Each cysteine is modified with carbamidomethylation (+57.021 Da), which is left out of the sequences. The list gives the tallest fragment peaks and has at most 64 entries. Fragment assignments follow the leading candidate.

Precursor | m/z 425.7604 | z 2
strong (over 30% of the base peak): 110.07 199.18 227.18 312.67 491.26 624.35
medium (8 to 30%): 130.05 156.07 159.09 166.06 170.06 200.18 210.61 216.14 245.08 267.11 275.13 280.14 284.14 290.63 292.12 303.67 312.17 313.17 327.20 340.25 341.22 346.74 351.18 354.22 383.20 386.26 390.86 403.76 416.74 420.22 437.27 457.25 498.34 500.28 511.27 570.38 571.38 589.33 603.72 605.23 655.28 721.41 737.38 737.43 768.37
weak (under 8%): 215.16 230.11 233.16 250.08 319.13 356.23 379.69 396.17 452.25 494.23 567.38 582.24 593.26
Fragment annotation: imm. H (110.07); y1 (156.07); a2 (199.18); b2 (227.18); y2-NH3 (267.11); y2 (284.14); y5^2 (312.67); internal LQV (341.22); y3 (383.20); y4-NH3 (494.23); y4 (511.27); b5 (567.38); y5 (624.35); y6 (737.43)
Match: LLLQVQH
Chance of being right: 99%
Modified residues: none
Theoretical neutral mass: 849.5072 Da
Mass error: -1.2 ppm
Bond coverage: 6 of 6
Measured neutral mass: 849.506 Da
Cleavage: one end was not made by the enzyme
Order not fixed by the main ion series: none

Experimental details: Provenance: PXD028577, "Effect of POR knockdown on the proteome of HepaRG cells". The biological material was derived from Homo sapiens. Proteolytic enzyme: trypsin. Spectrometer: 6550 iFunnel Q-TOF LC/MS.